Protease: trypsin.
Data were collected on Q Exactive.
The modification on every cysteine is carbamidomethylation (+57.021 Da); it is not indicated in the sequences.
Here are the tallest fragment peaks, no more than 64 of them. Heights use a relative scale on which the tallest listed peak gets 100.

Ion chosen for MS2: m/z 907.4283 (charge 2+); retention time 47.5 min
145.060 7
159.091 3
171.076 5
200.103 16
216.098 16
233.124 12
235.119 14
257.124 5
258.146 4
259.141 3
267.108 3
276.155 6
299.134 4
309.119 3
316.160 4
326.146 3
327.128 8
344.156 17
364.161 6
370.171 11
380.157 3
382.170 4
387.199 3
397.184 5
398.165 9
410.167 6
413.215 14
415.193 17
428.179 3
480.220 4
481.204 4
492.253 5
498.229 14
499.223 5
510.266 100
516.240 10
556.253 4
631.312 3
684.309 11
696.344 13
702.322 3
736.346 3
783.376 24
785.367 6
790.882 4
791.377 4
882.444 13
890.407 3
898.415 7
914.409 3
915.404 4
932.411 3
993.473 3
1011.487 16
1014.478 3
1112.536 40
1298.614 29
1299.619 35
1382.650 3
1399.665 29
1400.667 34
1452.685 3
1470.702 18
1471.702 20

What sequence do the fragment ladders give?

The neutral mass of the precursor (m/z 907.4283, 2+) is 1812.842 Da.

y series read C-terminus first; origin at water plus a proton (19.018):
y2 276.155: +257.137 = a gap that fits E + K, or R + T (order open)
y3 413.215: +137.060 = H
y4 510.266: +97.051 = P
y5 696.344: +186.078 = W
y6 783.376: +87.032 = S
y7 882.444: +99.068 = V
y8 1011.487: +129.043 = E
y9 1112.536: +101.049 = T
y10 1298.614: +186.078 = W
y11 1399.665: +101.051 = T
y12 1470.702: +71.037 = A
Final y -> MH+: 343.15 = a stretch of undetermined residues

b ions: N-terminus first, starting mass one proton (1.007):
b2 145.060: +144.053 = a gap that fits G + S (order open)
b3 216.098: +71.038 = A
b4 344.156: +128.058 = Q
b5 415.193: +71.037 = A
b6 516.240: +101.047 = T
b7 702.322: +186.082 = W
b9 932.411: +230.089 = a gap that fits E + T, or M + V (order open)

Result: <144.053>AQATWTEVSWPH<257.137>, incomplete where a mass is shown.

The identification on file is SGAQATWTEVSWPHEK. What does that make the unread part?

SG weighs 144.053, for the gap of 144.053.
EK weighs 257.138, for the gap of 257.137.
Calculated mass 1812.843 Da; observed 1812.842 Da.

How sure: 0.99
Annotated peaks:
b2 145.060
immonium W 159.091
int. AQ 200.103
b3 216.098
int. PH 235.119
int. GAQ 257.124
y2-H2O 258.146
int. HE 267.108
y2 276.155
a4 316.160
b4-H2O 326.146
b4-NH3 327.128
b4 344.156
int. PHE 364.161
a5 387.199
b5-H2O 397.184
b5-NH3 398.165
y3 413.215
b5 415.193
y4-H2O 492.253
b6-H2O 498.229
y4 510.266
b6 516.240
b7-H2O 684.309
y5 696.344
b7 702.322
y6 783.376
y13-H2O++ 790.882
y13-NH3++ 791.377
y7 882.444
precursor-H2O++ 898.415
b9 932.411
y8-H2O 993.473
y8 1011.487
y9 1112.536
y10 1298.614
y10 13C 1299.619
y11 1399.665
y11 13C 1400.667
y12-H2O 1452.685
y12 1470.702
y12 13C 1471.702